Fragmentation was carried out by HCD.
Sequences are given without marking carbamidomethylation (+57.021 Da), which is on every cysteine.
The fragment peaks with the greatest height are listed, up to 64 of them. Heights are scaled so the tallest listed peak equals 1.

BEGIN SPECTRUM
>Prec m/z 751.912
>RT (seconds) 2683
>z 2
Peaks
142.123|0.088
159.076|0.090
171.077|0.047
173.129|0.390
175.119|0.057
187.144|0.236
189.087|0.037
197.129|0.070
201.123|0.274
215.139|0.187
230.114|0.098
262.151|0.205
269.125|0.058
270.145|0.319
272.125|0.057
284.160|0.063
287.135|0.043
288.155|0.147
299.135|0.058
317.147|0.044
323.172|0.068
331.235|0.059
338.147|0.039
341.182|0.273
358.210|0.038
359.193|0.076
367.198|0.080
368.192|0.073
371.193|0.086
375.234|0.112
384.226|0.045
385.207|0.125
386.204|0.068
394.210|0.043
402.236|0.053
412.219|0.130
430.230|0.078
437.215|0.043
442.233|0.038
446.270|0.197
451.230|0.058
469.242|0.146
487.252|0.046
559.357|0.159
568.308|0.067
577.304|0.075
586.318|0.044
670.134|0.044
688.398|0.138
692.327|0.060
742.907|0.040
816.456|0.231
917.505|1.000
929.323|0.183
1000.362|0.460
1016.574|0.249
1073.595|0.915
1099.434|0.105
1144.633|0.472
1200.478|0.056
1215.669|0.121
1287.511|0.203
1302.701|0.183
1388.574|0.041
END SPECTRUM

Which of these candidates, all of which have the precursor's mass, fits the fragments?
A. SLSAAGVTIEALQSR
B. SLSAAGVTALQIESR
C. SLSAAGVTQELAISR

Choice C, SLSAAGVTQELAISR.

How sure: near certain
Fragment matches: internal-SA at 159.08; a2 at 173.13; y1 at 175.12; b2 at 201.12; internal-TQ at 230.11; y2 at 262.15; b3-H2O at 270.15; internal-SAAG at 287.14; b3 at 288.16; b4-H2O at 341.18; y3-NH3 at 358.21; b4 at 359.19; internal-QEL at 371.19; y3 at 375.23; internal-GVTQ at 386.20; a5 at 402.24; b5-H2O at 412.22; b5 at 430.23; y4 at 446.27; b6-H2O at 469.24; b6 at 487.25; y5 at 559.36; b7-H2O at 568.31; b7 at 586.32; y6 at 688.40; precursor-H2O^2+ at 742.91; y7 at 816.46; y8 at 917.51; y9 at 1016.57; y10 at 1073.60; y11 at 1144.63; y12 at 1215.67; y13 at 1302.70